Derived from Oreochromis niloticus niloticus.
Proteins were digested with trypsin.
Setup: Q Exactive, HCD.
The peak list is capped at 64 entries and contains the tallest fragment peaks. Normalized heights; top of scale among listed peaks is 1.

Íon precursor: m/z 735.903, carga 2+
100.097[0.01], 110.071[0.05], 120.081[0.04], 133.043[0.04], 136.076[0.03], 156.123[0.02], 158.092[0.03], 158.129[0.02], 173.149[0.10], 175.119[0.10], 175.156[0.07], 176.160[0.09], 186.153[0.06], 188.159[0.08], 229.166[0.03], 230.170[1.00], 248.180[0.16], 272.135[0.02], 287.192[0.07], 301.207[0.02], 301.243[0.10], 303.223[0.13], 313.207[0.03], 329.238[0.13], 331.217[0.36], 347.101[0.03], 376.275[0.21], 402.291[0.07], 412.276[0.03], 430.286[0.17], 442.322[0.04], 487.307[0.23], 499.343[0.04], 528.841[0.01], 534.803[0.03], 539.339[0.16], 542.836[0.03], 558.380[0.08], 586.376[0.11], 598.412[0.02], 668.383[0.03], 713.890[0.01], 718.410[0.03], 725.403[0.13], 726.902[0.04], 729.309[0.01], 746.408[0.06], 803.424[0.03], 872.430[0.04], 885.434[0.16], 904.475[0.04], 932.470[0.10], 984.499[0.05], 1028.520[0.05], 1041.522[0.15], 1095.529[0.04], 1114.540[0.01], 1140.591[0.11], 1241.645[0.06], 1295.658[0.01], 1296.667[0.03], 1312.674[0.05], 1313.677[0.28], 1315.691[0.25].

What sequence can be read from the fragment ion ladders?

The neutral mass is 1469.791 Da for the 2+ precursor at m/z 735.903.

From a start of water plus a proton (19.018), the y ions read from the C-terminal end:
y1 376.275: +357.257 = K(+229.16)
y2 539.339: +163.064 = Y
y3 668.383: +129.044 = E
y4 725.403: +57.020 = G
y5 885.434: +160.031 = C(+57.02)
y6 984.499: +99.065 = V
y7 1041.522: +57.023 = G
y8 1140.591: +99.069 = V
Remaining mass between the last y ion and MH+: 330.21 = T with the terminal +229.16

Starting from a proton (1.007), the b series reads from the N-terminus:
b1 331.217: +330.210 = T with the terminal +229.16
b2 430.286: +99.069 = V
b3 487.307: +57.021 = G
b4 586.376: +99.069 = V
b5 746.408: +160.032 = C(+57.02)
b6 803.424: +57.016 = G
b7 932.470: +129.046 = E
b8 1095.529: +163.059 = Y
Last b -> MH+ - H2O (whole peptide): 357.26 = K(+229.16)

The spectrum is assigned to [TMT6plex]-TVGVC[Carbamidomethyl]GEYK[TMT6plex], calculated mass 1469.795 Da.

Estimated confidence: 99%
Interpreted peaks: immonium C(cam) = 133.043, immonium Y = 136.076, cleaved tag = 230.170, a1 = 303.223, b1 = 331.217, int C[Carbamidomethyl]GE = 347.101, y1 = 376.275, a2 = 402.291, b2-18 = 412.276, b2 = 430.286, b3 = 487.307, y2 = 539.339, a4 = 558.380, b4 = 586.376, y3 = 668.383, a5 = 718.410, y4 = 725.403, precursor-18^2 = 726.902, b5 = 746.408, b6 = 803.424, y5 = 885.434, a7 = 904.475, b7 = 932.470, y6 = 984.499, y7 = 1041.522, b8 = 1095.529, y8 = 1140.591
Likely also present: [TMT6plex]-VIGVGGGGGNAINR (2+, m/z 735.42): y1 = 175.119, b2 = 442.322, b3 = 499.343, b4 = 598.412, y10 = 872.430, y12 = 1028.520